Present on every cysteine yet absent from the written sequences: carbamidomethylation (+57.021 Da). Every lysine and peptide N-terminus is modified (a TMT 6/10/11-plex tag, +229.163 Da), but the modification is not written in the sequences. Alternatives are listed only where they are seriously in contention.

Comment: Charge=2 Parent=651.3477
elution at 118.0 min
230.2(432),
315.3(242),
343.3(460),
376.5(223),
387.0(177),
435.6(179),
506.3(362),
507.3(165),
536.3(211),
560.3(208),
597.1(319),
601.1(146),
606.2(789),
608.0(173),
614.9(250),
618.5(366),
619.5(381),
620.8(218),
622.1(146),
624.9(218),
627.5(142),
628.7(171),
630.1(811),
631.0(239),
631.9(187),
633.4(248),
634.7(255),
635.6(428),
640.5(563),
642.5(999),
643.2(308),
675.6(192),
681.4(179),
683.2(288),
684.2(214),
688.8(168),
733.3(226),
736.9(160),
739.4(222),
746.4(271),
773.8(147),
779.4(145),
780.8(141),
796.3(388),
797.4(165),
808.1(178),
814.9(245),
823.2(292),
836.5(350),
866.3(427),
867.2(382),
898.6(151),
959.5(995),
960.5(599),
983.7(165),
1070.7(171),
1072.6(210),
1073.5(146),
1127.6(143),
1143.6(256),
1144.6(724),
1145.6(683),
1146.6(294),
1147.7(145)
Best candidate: IYLCGFSGR
Reliability: 99%
Chemical formula: C56[13C]4H93N14[15N]O15S
Theoretical neutral mass: 1300.6801 Da
Matched intensity: 31%
Cleavages seen: 8 of 8
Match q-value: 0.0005
Protein match: DNA topoisomerase 2-binding protein 1 (TOPBP1, Q92547)
Protein positions: 364-372
Measured neutral mass: 1300.681 Da
Peaks accounted for:
y6: 683.2
y7: 796.3
y8: 959.5
b1: 343.3
b2: 506.3
b3: 619.5
b4: 779.4
b5: 836.5
b6: 983.7
b7: 1070.7
b8: 1127.6
a1: 315.3
precursor-H2O^2+: 642.5
b2 isotope: 507.3
y7 isotope: 797.4
y8 isotope: 960.5

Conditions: Material from Homo sapiens was analysed. Enzyme: trypsin. Instrument: Orbitrap Fusion, CID. Fragment tolerance: 0.5 m/z.